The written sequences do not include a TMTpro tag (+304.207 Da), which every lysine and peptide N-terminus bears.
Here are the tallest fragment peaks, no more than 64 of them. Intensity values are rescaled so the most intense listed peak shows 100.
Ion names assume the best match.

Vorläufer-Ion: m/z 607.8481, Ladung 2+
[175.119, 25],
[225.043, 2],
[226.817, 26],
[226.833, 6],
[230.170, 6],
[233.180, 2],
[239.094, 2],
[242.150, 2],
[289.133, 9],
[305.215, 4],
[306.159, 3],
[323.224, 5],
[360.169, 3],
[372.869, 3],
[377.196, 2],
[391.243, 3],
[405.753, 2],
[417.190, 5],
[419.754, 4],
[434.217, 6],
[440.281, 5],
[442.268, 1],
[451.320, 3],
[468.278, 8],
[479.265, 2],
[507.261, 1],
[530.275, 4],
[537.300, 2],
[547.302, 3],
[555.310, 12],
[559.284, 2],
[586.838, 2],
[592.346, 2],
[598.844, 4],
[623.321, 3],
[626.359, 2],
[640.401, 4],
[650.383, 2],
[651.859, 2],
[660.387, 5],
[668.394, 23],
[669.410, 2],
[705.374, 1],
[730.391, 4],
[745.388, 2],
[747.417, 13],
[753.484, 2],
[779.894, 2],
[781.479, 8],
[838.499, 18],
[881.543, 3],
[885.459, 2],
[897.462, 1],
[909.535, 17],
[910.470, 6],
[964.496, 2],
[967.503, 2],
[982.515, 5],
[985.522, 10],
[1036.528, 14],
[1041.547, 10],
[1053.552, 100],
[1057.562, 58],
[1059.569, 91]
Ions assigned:
- 175.119: y1+ +R
- 306.159: y2+ +M
- 377.196: y3+ +A
- 434.217: y4+ +G
- 547.302: y5+ +L
- 660.387: y6+ +L
- 747.417: y7+ +S
- 468.278: b1+ +Y
- 555.310: b2+ +S
- 668.394: b3+ +L
- 781.479: b4+ +L
- 838.499: b5+ +G
- 909.535: b6+ +A
- 289.133: y2-NH3+
- 360.169: y3-NH3+
- 417.190: y4-NH3+
- 530.275: y5-NH3+
- 730.391: y7-NH3+
- 537.300: b2-H2O+
- 650.383: b3-H2O+
- 440.281: a1+
- 640.401: a3+
- 753.484: a4+
- 881.543: a6+
- 598.844: p-H2O++
- 242.150: int. LGA
- 305.215: whole tag
Match: YSLLGAMR
Chance of being right: 99%
Runners-up: none in contention
Molecular formula: C48[13C]7H92N12[15N]2O14S; Theoretical neutral mass: 1213.6814 Da; Order taken from the database: none

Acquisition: Digestion was done with trypsin. Acquisition instrument: Orbitrap Fusion Lumos.